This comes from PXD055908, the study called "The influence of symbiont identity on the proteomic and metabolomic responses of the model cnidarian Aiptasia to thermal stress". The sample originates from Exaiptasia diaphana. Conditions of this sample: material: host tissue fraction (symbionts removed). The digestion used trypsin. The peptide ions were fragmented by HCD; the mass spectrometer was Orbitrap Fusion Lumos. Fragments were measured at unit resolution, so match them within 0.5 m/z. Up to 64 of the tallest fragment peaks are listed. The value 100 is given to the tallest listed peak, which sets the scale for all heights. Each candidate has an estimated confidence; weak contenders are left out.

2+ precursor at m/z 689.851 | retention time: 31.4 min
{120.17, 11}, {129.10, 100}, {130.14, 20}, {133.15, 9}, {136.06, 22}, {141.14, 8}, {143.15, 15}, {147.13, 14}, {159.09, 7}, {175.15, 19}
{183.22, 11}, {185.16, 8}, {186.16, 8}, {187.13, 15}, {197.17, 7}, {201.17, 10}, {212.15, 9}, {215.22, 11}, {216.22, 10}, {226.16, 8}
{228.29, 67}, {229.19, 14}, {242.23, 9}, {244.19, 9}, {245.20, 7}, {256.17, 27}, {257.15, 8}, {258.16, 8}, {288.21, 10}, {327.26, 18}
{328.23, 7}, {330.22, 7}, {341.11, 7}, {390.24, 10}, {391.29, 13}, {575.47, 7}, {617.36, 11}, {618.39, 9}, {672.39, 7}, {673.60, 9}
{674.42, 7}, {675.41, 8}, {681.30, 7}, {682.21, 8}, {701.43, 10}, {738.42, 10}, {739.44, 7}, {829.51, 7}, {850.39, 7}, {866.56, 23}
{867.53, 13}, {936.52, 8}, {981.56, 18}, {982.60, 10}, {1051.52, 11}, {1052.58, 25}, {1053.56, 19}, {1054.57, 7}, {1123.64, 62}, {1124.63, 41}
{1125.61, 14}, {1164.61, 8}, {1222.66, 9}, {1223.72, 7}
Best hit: [Carbamidomethyl]-VVAADQGTYELR
Match confidence: moderate
Observed mass: 1377.687 Da
Peak annotations:
- 129.10: a(1)
- 136.06: immonium Y
- 175.15: y(1)
- 228.29: a(2)
- 256.17: b(2)
- 288.21: y(2)
- 327.26: b(3)
- 738.42: y(6)
- 866.56: y(7)
- 867.53: y(7) 13C
- 981.56: y(8)
- 982.60: y(8) 13C
- 1052.58: y(9)
- 1053.56: y(9) 13C
- 1123.64: y(10)
- 1124.63: y(10) 13C
- 1222.66: y(11)
- 1223.72: y(11) 13C